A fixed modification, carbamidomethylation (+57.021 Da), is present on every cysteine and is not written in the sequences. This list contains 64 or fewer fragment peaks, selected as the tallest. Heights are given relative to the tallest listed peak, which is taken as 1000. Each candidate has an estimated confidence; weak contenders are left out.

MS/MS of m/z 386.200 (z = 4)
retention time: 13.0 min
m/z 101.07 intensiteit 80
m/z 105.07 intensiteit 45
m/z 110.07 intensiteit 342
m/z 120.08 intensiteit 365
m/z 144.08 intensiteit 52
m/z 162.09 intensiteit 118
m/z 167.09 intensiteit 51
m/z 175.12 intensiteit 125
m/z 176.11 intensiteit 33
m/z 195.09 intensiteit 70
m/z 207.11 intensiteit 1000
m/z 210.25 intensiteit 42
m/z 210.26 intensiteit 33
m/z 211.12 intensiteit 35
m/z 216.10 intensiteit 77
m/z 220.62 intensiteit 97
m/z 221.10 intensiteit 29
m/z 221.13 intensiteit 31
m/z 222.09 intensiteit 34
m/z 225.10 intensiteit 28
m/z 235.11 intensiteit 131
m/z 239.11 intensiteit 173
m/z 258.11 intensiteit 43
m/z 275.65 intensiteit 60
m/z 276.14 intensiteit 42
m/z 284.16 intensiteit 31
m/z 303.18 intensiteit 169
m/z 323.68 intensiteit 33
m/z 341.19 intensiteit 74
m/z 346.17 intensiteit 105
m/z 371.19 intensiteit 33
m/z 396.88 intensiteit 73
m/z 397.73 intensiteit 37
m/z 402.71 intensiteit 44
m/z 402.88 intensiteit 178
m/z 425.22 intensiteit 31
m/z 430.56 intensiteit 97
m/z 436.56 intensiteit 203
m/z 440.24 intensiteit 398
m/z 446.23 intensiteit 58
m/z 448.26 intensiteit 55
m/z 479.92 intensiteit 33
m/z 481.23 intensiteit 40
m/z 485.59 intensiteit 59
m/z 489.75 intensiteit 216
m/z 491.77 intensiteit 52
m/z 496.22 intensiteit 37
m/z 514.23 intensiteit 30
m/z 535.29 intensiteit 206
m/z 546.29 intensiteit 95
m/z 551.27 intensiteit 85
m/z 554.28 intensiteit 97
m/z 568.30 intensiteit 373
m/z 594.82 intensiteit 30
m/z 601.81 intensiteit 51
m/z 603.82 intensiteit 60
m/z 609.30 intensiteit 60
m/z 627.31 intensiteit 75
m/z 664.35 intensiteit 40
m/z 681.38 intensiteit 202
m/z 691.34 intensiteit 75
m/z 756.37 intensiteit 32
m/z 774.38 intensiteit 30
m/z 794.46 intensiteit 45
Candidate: SFTHSSTLLQHQR
Match probability: 99%
Alternative assignments: none
Elemental formula: C66H104N22O21
Bonds covered: 12 of 12
Protein: Zinc finger protein 256 (ZNF256, Q9Y2P7)
Position in protein: 499-511
Precursor neutral mass: 1540.771 Da
Interpreted peaks: immonium Q (101.07), immonium H (110.07), immonium F (120.08), y(1) (175.12), a(2) (207.11), int(TH-CO) (211.12), y(3)++ (220.62), int(TH-H2O) (221.10), int(HS) (225.10), b(2) (235.11), int(TH) (239.11), y(4)-NH3++ (276.14), y(2) (303.18), y(5)++ (341.19), y(6)++ (397.73), y(10)+++ (402.88), y(11)+++ (436.56), y(3) (440.24), y(7)++ (448.26), y(12)+++ (485.59), y(8)++ (491.77), y(9)++ (535.29), y(4)-NH3 (551.27), y(4) (568.30), y(10)-H2O++ (594.82), y(10)++ (603.82), y(5)-NH3 (664.35), y(5) (681.38), y(6) (794.46)

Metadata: organism=Homo sapiens. The sample: strain: U2OS; material: cells; method: Q Exactive HF; fraction: F6. Digestion was done with trypsin. Fragmentation used: HCD.